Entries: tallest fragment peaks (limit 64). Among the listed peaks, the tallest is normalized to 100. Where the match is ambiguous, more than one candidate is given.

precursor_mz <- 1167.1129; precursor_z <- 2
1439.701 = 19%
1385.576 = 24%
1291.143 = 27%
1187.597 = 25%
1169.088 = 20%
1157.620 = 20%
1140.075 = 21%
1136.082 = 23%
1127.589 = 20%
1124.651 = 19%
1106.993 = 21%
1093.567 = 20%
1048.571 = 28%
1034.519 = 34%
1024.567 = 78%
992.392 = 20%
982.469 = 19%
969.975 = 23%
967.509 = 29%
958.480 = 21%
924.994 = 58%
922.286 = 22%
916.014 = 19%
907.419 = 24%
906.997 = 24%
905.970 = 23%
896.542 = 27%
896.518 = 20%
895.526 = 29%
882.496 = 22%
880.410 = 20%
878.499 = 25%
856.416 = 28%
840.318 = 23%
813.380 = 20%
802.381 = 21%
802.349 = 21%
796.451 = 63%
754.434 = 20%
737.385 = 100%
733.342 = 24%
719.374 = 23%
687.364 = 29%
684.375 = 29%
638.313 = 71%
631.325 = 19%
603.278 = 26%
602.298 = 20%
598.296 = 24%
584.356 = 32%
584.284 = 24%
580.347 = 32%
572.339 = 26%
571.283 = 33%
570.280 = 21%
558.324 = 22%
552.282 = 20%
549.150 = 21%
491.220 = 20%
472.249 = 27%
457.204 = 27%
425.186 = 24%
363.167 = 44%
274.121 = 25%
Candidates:
* IQVNDLLVEVDGTSLVGVTQSF (prob. 90%)
Modified residues: none
Formula: C103H169N25O36
Theoretical neutral mass: 2332.2162 Da
Share of listed intensity explained: 28%
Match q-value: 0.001
Source protein: Neurabin-2 (PPP1R9B, Q96SB3)
Residues: 543-564
Organism: Homo sapiens
Residues the ladder does not order: I1-D5, V10-L15, G17-F22
Peak labels: 638.313 [y6+] | 737.385 [y7+] | 570.280 [b5+] | 796.451 [b7+] | 895.526 [b8+] | 1024.567 [b9+] | 363.167 [y3-H2O+] | 719.374 [y7-H2O+] | 552.282 [b5-H2O+] | 878.499 [b8-NH3+] | 457.204 [QVND internal]

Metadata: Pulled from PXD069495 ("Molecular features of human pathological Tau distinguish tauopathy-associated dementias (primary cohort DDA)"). The sample was obtained from Homo sapiens. Conditions of this sample: material: cerebral cortex; clinical group: chronic traumatic encephalopathy; extract: sarkosyl-insoluble fraction. Protease used: trypsin. The spectra were recorded on timsTOF Pro.